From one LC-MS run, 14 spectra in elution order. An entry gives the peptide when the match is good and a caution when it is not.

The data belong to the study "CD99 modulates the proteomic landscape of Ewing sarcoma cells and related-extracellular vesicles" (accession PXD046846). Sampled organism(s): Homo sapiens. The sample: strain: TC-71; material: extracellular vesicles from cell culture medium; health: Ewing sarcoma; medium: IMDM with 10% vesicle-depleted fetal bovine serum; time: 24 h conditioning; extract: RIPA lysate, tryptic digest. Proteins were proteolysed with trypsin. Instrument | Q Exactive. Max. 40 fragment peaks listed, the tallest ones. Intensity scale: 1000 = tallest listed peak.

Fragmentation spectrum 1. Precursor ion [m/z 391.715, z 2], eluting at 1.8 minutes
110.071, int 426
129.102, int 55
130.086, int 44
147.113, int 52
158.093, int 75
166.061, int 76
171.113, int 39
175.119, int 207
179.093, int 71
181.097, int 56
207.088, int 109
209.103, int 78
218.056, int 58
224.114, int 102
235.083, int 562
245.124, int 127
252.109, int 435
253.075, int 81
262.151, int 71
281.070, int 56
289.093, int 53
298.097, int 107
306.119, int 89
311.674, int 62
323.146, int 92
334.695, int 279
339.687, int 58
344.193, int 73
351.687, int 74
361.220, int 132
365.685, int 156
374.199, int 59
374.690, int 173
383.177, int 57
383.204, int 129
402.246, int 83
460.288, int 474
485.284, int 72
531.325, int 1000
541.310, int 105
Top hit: NHAVVSR - almost certain, 99%
Formula: C32H55N13O10 | Neutral mass: 781.415 Da
Labelled peaks:
110.07	imm H
158.09	y1-NH3+
171.11	int. AV
175.12	y1+
209.10	int. HA
224.11	a2+
235.08	b2-NH3+
245.12	y2-NH3+
252.11	b2+
262.15	y2+
306.12	b3-NH3+
323.15	b3+
334.70	y6++
344.19	y3-NH3+
361.22	y3+
383.20	precursor-NH3++
460.29	y4+
531.33	y5+

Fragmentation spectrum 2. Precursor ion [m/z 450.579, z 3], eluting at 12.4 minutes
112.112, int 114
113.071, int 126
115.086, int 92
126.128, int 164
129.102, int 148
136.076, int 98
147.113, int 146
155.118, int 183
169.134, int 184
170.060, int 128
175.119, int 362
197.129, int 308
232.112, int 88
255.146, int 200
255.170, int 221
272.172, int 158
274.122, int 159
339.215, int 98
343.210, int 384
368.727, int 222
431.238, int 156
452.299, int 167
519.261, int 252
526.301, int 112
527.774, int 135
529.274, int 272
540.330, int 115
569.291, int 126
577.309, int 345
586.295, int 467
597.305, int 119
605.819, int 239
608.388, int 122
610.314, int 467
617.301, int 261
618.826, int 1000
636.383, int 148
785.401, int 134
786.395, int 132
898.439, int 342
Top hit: [Delta:H(2)C(2)]-LGVRPSQGGEAPR - highly likely, 85%; or other - less likely, 15%
Protein: Fibronectin (FN1, P02751) | Neutral mass: 1348.715 Da
Labelled peaks:
112.11	a1+
169.13	a2+
175.12	y1+
197.13	b2+
255.15	y2-NH3+
272.17	y2+
343.21	y3+
431.24	b9-NH3++
452.30	b4+
519.26	y10-NH3++
527.77	y10++
529.27	y5+
577.31	y11++
586.30	y6+
597.31	y12-NH3++
605.82	y12++
608.39	a6+
636.38	b6+
898.44	y9+

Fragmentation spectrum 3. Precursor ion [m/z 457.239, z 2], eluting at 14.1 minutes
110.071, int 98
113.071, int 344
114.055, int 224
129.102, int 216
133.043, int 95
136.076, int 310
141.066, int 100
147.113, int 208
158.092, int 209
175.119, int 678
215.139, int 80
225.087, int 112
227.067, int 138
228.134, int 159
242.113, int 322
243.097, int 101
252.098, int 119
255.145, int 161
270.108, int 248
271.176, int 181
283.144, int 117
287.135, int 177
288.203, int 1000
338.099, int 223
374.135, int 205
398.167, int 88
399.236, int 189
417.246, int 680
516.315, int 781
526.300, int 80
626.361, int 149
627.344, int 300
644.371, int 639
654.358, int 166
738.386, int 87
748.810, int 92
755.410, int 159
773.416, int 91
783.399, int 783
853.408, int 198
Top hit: [Delta:H(2)C(2)]-NEQVEIR - highly likely, 90%
Neutral mass: 912.463 Da
Labelled peaks:
113.07	a1+
141.07	b1+
158.09	y1-NH3+
175.12	y1+
228.13	int. QV
242.11	a2+
252.10	b2-H2O+
270.11	b2+
271.18	y2-NH3+
288.20	y2+
398.17	b3+
399.24	y3-H2O+
417.25	y3+
516.32	y4+
626.36	y5-H2O+
627.34	y5-NH3+
644.37	y5+
755.41	y6-H2O+
773.42	y6+

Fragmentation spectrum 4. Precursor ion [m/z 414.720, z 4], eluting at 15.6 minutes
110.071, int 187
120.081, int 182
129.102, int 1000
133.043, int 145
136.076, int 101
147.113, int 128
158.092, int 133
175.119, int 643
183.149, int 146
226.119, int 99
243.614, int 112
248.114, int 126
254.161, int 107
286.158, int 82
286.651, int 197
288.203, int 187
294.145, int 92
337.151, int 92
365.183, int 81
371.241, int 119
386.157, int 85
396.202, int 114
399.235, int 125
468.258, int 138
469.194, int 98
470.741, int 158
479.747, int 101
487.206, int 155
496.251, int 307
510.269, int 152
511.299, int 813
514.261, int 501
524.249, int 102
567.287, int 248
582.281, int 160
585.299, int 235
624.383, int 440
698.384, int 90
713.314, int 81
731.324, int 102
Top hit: KVTEENKELAN[Ammonia-loss]ELR - about even, 40%; or other - about even, 60%
Neutral mass: 1654.851 Da
Labelled peaks:
158.09	y1-NH3+
175.12	y1+
288.20	y2+
399.24	y3-H2O+
470.74	b8-H2O++
479.75	b8++
496.25	y4-H2O+
514.26	y4+
567.29	y5-H2O+
585.30	y5+
698.38	y6+

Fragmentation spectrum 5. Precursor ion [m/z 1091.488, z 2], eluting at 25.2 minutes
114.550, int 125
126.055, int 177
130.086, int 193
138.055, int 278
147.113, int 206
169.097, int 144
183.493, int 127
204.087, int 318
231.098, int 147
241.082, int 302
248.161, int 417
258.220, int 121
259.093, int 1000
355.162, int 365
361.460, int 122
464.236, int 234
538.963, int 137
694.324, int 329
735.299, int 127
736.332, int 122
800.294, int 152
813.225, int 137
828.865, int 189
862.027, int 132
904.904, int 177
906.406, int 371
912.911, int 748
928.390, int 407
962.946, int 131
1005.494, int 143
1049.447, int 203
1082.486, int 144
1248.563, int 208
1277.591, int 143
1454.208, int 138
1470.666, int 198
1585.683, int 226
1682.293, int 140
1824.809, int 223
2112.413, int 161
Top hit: EEVPAADLSDQVPDTESETK with a sodium ion in place of a proton (+21.982 Da); the site is not settled - highly likely, 90%
Protein: Complement C3 (C3, Q2UVX4) | Neutral mass: 2180.961 Da
Labelled peaks:
130.09	y1-NH3+
147.11	y1+
169.10	int. PA
231.10	a2+
241.08	b2-H2O+
248.16	y2+
259.09	b2+
464.24	y4+
694.32	y6+
828.87	y15++
906.41	y8+
912.91	y17++
1049.45	b10+
1082.49	precursor-H2O++
1248.56	y11+
1585.68	y14+
1824.81	y17+

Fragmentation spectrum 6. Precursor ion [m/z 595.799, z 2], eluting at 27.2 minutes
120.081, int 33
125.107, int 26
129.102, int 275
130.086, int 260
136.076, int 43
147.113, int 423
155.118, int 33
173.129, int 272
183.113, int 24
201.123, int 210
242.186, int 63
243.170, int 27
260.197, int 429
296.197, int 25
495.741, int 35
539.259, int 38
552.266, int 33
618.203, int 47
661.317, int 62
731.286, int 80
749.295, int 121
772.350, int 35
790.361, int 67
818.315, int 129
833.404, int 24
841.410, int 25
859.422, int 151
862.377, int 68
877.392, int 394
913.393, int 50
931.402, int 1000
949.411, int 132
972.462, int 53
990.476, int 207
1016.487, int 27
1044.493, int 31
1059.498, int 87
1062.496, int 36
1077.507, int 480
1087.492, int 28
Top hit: LSISETYDLK and a sodium ion in place of a proton (+21.982 Da), position not fixed by the fragments - highly likely, 90%
Protein: Alpha-1-antiproteinase (SERPINA1, P34955) | Neutral mass: 1189.583 Da
Labelled peaks:
129.10	y1-H2O+
130.09	y1-NH3+
136.08	imm Y
147.11	y1+
173.13	a2+
183.11	b2-H2O+
201.12	b2+
242.19	y2-H2O+
243.17	y2-NH3+
260.20	y2+
296.20	b3-H2O+
495.74	y8++
539.26	y9++
552.27	b5+
772.35	y6-H2O+
790.36	y6+
877.39	y7+
913.39	b8-H2O+
931.40	b8+
972.46	y8-H2O+
990.48	y8+
1016.49	a9+
1044.49	b9+
1059.50	y9-H2O+
1077.51	y9+

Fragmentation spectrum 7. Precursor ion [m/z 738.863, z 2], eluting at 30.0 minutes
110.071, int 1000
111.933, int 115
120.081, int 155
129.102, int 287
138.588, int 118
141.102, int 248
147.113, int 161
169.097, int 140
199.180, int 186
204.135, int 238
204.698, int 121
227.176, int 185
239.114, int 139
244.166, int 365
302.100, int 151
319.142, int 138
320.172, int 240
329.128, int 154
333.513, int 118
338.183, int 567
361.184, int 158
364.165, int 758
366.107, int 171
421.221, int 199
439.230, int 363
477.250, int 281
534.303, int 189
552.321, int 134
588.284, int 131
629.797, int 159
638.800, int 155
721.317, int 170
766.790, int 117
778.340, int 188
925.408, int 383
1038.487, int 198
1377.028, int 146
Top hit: unassigned
Neutral mass: 1475.711 Da

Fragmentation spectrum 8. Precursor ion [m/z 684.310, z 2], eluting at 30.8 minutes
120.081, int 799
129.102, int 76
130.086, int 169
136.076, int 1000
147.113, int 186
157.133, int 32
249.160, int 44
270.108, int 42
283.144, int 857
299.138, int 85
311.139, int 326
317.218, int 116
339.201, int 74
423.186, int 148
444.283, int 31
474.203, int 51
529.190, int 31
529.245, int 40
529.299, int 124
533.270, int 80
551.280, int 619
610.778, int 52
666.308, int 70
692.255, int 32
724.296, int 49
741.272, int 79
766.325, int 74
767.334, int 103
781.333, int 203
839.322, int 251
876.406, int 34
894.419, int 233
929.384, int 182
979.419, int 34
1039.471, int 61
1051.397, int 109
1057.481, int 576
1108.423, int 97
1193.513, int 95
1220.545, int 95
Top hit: FYYIDDPDGLK + a sodium ion in place of a proton (+21.982 Da) (site open) - highly likely, 90%
Protein: Complement C3 (C3, Q2UVX4) | Neutral mass: 1366.605 Da
Labelled peaks:
120.08	imm F
129.10	y1-H2O+
130.09	y1-NH3+
136.08	imm Y
147.11	y1+
270.11	int. PDG
283.14	a2+
311.14	b2+
317.22	y3+
474.20	b3+
529.19	int. YIDD[Cation:Na]
529.25	y9++
529.30	y5+
610.78	y10++
666.31	y6+
781.33	y7+
839.32	b6+
876.41	y8-H2O+
894.42	y8+
1039.47	y9-H2O+
1051.40	b8+
1057.48	y9+
1108.42	b9+
1220.55	y10+

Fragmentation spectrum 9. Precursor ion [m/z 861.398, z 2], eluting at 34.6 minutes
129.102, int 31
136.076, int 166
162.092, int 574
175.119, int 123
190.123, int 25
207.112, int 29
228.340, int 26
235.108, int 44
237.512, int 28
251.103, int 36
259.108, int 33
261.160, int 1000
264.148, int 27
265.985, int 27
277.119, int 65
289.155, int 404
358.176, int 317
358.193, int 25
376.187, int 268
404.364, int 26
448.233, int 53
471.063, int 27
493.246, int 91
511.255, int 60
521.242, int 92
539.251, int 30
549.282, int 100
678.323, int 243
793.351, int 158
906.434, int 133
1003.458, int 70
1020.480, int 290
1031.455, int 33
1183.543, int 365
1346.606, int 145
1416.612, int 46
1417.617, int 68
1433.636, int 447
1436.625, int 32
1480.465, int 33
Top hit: [Delta:H(2)C(2)]-VYSYYNLDETC[Carbamidomethyl]IR - about even, 60%; or other - about even, 40%
Neutral mass: 1720.781 Da
Labelled peaks:
136.08	imm Y
175.12	y1+
251.10	int. YS
261.16	a2+
289.16	b2+
358.18	b3-H2O+
376.19	b3+
448.23	y3+
511.26	a4+
521.24	b4-H2O+
539.25	b4+
549.28	y4+
678.32	y5+
793.35	y6+
906.43	y7+
1003.46	y8-NH3+
1020.48	y8+
1183.54	y9+
1346.61	y10+
1416.61	y11-NH3+
1417.62	y11-NH3+ iso1
1433.64	y11+

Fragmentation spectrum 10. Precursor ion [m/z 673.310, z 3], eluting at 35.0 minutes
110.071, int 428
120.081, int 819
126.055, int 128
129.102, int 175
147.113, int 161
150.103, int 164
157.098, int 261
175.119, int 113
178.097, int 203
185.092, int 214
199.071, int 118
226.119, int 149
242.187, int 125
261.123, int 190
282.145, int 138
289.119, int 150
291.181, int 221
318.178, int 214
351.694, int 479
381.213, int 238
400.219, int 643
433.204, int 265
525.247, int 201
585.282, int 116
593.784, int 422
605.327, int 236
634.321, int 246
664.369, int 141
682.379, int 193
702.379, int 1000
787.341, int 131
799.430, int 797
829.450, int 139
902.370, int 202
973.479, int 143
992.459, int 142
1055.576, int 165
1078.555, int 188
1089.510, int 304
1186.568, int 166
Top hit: [Delta:H(2)C(2)]-DFVHFDDTSEPPTETVR - highly likely, 85%; or other - less likely, 15%
Protein: Alpha-2-macroglobulin (A2M, Q7SIH1) | Neutral mass: 2016.908 Da
Labelled peaks:
110.07	imm H
120.08	imm F
175.12	y1+
261.12	a2+
289.12	b2+
351.69	y6++
400.22	y7++
525.25	b4+
605.33	y5+
702.38	y6+
787.34	b6+
799.43	y7+
902.37	b7+

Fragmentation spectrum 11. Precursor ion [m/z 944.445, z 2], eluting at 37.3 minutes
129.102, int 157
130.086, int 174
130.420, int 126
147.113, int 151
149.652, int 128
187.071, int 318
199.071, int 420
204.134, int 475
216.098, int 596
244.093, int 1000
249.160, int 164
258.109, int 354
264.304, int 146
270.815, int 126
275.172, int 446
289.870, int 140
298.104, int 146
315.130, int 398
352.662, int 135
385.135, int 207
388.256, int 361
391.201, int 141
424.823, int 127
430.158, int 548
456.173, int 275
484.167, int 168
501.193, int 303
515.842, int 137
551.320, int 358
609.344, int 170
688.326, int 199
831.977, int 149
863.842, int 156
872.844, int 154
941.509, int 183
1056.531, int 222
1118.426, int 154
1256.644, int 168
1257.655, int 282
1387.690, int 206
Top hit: [Carbamidomethyl]-GEADAMSLDGGYLYIAGK - about even, 55%; or GE[Carbamidomethyl]ADAMSLDGGYLYIAGK - less likely, 15%; or other - less likely, 30%
Positional isomers that this scan does not fully resolve.
Neutral mass: 1886.875 Da
Labelled peaks (first sequence):
129.10	y1-H2O+
130.09	y1-NH3+
147.11	y1+
187.07	int. AD
204.13	y2+
216.10	a2+
244.09	b2+
258.11	int. ADA
275.17	y3+
315.13	b3+
388.26	y4+
391.20	int. GGYL
430.16	b4+
501.19	b5+
551.32	y5+
941.51	y9+
1056.53	y10+
1256.64	y12+
1387.69	y13+

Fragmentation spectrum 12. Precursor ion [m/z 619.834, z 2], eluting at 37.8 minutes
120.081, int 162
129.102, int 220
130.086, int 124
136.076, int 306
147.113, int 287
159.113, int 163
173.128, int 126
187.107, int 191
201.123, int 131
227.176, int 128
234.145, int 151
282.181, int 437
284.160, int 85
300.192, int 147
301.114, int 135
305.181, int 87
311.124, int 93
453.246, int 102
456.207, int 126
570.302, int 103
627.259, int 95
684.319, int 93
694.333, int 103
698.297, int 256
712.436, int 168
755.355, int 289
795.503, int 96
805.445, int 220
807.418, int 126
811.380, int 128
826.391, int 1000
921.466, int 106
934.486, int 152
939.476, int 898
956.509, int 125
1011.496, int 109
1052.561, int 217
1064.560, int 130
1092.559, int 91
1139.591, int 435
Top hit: VSILAAIDEASK plus a sodium ion in place of a proton (+21.982 Da), site not determined - highly likely, 90%
Protein: Apolipoprotein A-I (APOA1, P15497) | Neutral mass: 1237.653 Da
Labelled peaks:
129.10	y1-H2O+
130.09	y1-NH3+
147.11	y1+
159.11	a2+
173.13	int. SI-CO
187.11	b2+
201.12	int. SI
227.18	int. IL
234.15	y2+
282.18	b3-H2O+
300.19	b3+
305.18	y3+
456.21	y4+
570.30	y11++
684.32	y6+
755.36	y7+
826.39	y8+
921.47	y9-H2O+
934.49	b9+
939.48	y9+
1052.56	y10+
1064.56	a11+
1092.56	b11+
1139.59	y11+

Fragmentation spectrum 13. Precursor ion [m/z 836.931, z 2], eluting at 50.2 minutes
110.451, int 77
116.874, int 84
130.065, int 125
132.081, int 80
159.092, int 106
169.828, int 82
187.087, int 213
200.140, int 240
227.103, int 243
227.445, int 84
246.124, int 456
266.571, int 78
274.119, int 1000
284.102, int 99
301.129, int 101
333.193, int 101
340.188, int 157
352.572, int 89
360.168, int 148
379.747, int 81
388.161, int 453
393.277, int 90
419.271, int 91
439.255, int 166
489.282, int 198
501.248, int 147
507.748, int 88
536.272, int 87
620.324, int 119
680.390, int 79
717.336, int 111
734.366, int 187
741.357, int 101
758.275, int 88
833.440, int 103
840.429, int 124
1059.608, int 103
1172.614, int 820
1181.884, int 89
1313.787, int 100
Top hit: SWNIPELVNMGVWK - almost certain, 99%
Formula: C78H117N19O20S | Protein: Complement C3 (C3, Q2UVX4) | Neutral mass: 1671.847 Da
Labelled peaks:
159.09	imm W
227.10	int. PE
246.12	a2+
274.12	b2+
301.13	int. WN
333.19	y2+
340.19	int. IPE
360.17	a3+
388.16	b3+
439.26	int. PELV
489.28	y4+
501.25	b4+
620.32	y5+
717.34	y6-NH3+
734.37	y6+
833.44	y7+
840.43	b7+
1172.61	y10+

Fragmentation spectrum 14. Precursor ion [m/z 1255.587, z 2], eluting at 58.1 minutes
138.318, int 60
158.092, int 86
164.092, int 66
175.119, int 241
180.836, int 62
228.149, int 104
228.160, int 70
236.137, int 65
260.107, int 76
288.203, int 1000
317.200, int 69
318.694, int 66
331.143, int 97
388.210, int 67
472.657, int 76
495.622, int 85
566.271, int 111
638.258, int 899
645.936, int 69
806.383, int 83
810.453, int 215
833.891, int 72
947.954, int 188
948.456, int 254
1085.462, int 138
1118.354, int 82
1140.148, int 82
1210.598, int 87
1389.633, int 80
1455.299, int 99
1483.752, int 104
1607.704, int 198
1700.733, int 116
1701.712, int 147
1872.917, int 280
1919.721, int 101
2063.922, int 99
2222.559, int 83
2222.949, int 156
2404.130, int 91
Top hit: GIC[Carbamidomethyl]VADPYEVTVMQDFFIDLR + a sodium ion in place of a proton (+21.982 Da) (site open) - about even, 40%; or other - about even, 60%
Neutral mass: 2509.159 Da
Labelled peaks:
158.09	y1-NH3+
175.12	y1+
260.11	int. C[Carbamidomethyl]V
288.20	y2+
331.14	b3+
638.26	b6+
810.45	y6+
1483.75	y12+
1700.73	b15+
1872.92	y15+
2063.92	y17-NH3+